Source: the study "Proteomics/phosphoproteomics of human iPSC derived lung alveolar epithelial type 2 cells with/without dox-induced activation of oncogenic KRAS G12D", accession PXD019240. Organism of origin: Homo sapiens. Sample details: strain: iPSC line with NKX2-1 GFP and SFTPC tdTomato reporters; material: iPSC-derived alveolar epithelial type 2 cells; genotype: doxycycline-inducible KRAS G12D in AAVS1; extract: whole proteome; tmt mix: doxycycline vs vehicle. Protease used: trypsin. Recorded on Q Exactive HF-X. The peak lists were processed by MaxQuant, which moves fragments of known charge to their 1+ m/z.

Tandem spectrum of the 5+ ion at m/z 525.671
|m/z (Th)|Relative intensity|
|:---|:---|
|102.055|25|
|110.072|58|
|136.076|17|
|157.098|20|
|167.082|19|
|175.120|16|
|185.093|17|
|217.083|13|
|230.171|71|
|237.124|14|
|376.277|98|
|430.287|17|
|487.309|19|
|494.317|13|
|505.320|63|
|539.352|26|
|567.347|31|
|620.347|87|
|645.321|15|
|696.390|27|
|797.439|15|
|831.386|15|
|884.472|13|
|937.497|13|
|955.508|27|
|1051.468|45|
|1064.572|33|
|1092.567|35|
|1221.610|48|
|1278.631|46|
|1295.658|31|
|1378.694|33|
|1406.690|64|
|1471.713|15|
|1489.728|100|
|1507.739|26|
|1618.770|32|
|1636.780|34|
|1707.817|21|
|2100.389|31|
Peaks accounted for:
ion	m/z
E immonium	102.06
H immonium	110.07
PS-CO internal	157.10
PS-H2O internal	167.08
PS internal	185.09
cleaved tag	230.17
y1	376.28
b2	430.29
y2-H2O	487.31
y2	505.32
a3	539.35
b3	567.35
y3	620.35
b4	696.39
b5	797.44
b6	884.47
b7-H2O	937.50
b7	955.51
a8	1064.57
b8	1092.57
b9	1221.61
b10	1278.63
a11	1378.69
b11	1406.69
b12-H2O	1489.73
b12	1507.74
b13-H2O	1618.77
b13	1636.78
b14	1707.82
Peptide call: (tmt)-VTHETSAHEGQTEAPSIDEK(tmt)
Chance of being right: 99%
Monoisotopic mass: 2623.3131 Da
Bond coverage: 16 of 19
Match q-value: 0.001
From protein: Ubiquitin carboxyl-terminal hydrolase isozyme L3 (UCHL3, P15374)
Species: Homo sapiens
Neutral mass: 2623.319 Da
Residues the ladder does not order: V1-T2, P15-I17